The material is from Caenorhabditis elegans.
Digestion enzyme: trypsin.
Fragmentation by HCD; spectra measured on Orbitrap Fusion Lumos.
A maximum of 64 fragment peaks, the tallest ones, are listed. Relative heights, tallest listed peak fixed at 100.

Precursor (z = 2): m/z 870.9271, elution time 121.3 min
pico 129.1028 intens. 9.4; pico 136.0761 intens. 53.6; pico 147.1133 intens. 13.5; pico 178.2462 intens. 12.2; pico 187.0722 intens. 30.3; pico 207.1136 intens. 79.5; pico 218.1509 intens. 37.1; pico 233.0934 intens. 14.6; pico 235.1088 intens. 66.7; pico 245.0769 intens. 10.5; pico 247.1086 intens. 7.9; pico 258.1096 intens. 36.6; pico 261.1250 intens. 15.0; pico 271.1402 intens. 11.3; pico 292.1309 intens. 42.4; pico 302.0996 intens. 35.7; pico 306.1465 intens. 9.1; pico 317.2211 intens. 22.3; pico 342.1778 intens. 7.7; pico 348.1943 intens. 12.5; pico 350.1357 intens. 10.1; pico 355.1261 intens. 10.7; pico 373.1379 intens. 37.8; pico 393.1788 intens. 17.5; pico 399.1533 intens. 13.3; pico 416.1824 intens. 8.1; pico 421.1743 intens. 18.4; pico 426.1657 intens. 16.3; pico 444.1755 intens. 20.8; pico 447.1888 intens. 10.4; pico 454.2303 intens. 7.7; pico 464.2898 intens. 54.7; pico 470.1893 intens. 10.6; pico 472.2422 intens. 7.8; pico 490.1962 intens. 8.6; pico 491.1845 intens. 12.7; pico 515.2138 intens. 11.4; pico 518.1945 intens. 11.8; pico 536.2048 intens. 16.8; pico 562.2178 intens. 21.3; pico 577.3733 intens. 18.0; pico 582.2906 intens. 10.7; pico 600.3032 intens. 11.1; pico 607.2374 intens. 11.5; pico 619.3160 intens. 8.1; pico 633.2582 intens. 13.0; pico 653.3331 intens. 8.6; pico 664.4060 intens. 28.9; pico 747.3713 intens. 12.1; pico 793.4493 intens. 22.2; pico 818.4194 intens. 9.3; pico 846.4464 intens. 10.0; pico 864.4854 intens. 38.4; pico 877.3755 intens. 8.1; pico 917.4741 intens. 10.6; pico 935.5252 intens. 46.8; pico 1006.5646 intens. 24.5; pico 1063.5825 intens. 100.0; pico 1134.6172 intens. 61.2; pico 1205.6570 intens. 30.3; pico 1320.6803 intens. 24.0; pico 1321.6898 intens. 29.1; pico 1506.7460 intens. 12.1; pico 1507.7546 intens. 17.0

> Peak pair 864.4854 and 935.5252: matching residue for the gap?
The spacing of 71.0398 matches alanine (A), whose residue mass is 71.0371.

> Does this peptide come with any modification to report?
No, none.

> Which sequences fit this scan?
YAGEDAAGAAAESLFVAK (confident)

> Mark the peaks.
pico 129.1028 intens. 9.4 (y1-H2O); pico 136.0761 intens. 53.6 (imm(Y)); pico 147.1133 intens. 13.5 (y1); pico 178.2462 intens. 12.2 (?); pico 187.0722 intens. 30.3 (internal-GE); pico 207.1136 intens. 79.5 (a2); pico 218.1509 intens. 37.1 (y2); pico 233.0934 intens. 14.6 (?); pico 235.1088 intens. 66.7 (b2); pico 245.0769 intens. 10.5 (internal-ED); pico 247.1086 intens. 7.9 (?); pico 258.1096 intens. 36.6 (internal-AGE); pico 261.1250 intens. 15.0 (?); pico 271.1402 intens. 11.3 (internal-AAGA); pico 292.1309 intens. 42.4 (b3); pico 302.0996 intens. 35.7 (internal-GED); pico 306.1465 intens. 9.1 (?); pico 317.2211 intens. 22.3 (y3); pico 342.1778 intens. 7.7 (?); pico 348.1943 intens. 12.5 (internal-SLF); pico 350.1357 intens. 10.1 (?); pico 355.1261 intens. 10.7 (?); pico 373.1379 intens. 37.8 (internal-AGED); pico 393.1788 intens. 17.5 (a4); pico 399.1533 intens. 13.3 (?); pico 416.1824 intens. 8.1 (?); pico 421.1743 intens. 18.4 (b4); pico 426.1657 intens. 16.3 (?); pico 444.1755 intens. 20.8 (?); pico 447.1888 intens. 10.4 (?); pico 454.2303 intens. 7.7 (?); pico 464.2898 intens. 54.7 (y4); pico 470.1893 intens. 10.6 (?); pico 472.2422 intens. 7.8 (?); pico 490.1962 intens. 8.6 (?); pico 491.1845 intens. 12.7 (?); pico 515.2138 intens. 11.4 (?); pico 518.1945 intens. 11.8 (b5-H2O); pico 536.2048 intens. 16.8 (b5); pico 562.2178 intens. 21.3 (?); pico 577.3733 intens. 18.0 (y5); pico 582.2906 intens. 10.7 (?); pico 600.3032 intens. 11.1 (?); pico 607.2374 intens. 11.5 (b6); pico 619.3160 intens. 8.1 (?); pico 633.2582 intens. 13.0 (?); pico 653.3331 intens. 8.6 (?); pico 664.4060 intens. 28.9 (y6); pico 747.3713 intens. 12.1 (?); pico 793.4493 intens. 22.2 (y7); pico 818.4194 intens. 9.3 (?); pico 846.4464 intens. 10.0 (?); pico 864.4854 intens. 38.4 (y8); pico 877.3755 intens. 8.1 (b10); pico 917.4741 intens. 10.6 (?); pico 935.5252 intens. 46.8 (y9); pico 1006.5646 intens. 24.5 (y10); pico 1063.5825 intens. 100.0 (y11); pico 1134.6172 intens. 61.2 (y12); pico 1205.6570 intens. 30.3 (y13); pico 1320.6803 intens. 24.0 (y14); pico 1321.6898 intens. 29.1 (y14 iso1); pico 1506.7460 intens. 12.1 (y16); pico 1507.7546 intens. 17.0 (y16 iso1)

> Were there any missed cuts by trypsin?
None.